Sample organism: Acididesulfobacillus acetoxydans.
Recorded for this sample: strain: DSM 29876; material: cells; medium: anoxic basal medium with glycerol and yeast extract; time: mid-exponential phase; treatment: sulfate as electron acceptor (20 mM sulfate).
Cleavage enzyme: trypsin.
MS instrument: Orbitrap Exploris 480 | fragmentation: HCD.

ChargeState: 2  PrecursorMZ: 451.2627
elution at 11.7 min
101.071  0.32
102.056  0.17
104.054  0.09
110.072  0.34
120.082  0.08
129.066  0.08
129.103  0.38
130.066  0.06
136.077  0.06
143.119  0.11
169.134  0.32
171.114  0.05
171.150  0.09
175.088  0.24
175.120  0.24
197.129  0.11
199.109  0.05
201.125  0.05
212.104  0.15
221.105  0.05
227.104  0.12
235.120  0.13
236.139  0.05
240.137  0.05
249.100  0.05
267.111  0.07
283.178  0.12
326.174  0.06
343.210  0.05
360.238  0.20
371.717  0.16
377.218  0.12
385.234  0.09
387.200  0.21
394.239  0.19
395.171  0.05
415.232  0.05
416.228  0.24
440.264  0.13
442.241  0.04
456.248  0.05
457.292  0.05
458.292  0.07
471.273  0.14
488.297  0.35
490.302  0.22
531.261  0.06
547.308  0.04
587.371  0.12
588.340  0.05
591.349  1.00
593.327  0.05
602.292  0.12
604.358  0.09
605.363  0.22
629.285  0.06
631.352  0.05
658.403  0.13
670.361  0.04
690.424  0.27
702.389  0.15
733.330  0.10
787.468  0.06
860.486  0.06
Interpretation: GGPVTLTTR
Probability correct: 0.99
Monoisotopic mass: 900.5029 Da
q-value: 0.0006
Precursor neutral mass: 900.511 Da
Order taken from the database: none
Peak assignments:
101.071  0.32 ?
102.056  0.17 ?
104.054  0.09 ?
110.072  0.34 ?
120.082  0.08 ?
129.066  0.08 ?
129.103  0.38 ?
130.066  0.06 ?
136.077  0.06 ?
143.119  0.11 ?
169.134  0.32 ?
171.114  0.05 ?
171.150  0.09 ?
175.088  0.24 ?
175.120  0.24 y1
197.129  0.11 ?
199.109  0.05 ?
201.125  0.05 ?
212.104  0.15 b3
221.105  0.05 ?
227.104  0.12 ?
235.120  0.13 ?
236.139  0.05 ?
240.137  0.05 ?
249.100  0.05 ?
267.111  0.07 ?
283.178  0.12 ?
326.174  0.06 ?
343.210  0.05 ?
360.238  0.20 ?
371.717  0.16 ?
377.218  0.12 y3
385.234  0.09 y7-H2O(2+)
387.200  0.21 ?
394.239  0.19 y7(2+)
395.171  0.05 ?
415.232  0.05 ?
416.228  0.24 ?
440.264  0.13 ?
442.241  0.04 ?
456.248  0.05 ?
457.292  0.05 ?
458.292  0.07 ?
471.273  0.14 ?
488.297  0.35 ?
490.302  0.22 y4
531.261  0.06 ?
547.308  0.04 ?
587.371  0.12 ?
588.340  0.05 ?
591.349  1.00 y5
593.327  0.05 ?
602.292  0.12 ?
604.358  0.09 ?
605.363  0.22 ?
629.285  0.06 ?
631.352  0.05 ?
658.403  0.13 ?
670.361  0.04 ?
690.424  0.27 y6
702.389  0.15 ?
733.330  0.10 ?
787.468  0.06 y7
860.486  0.06 ?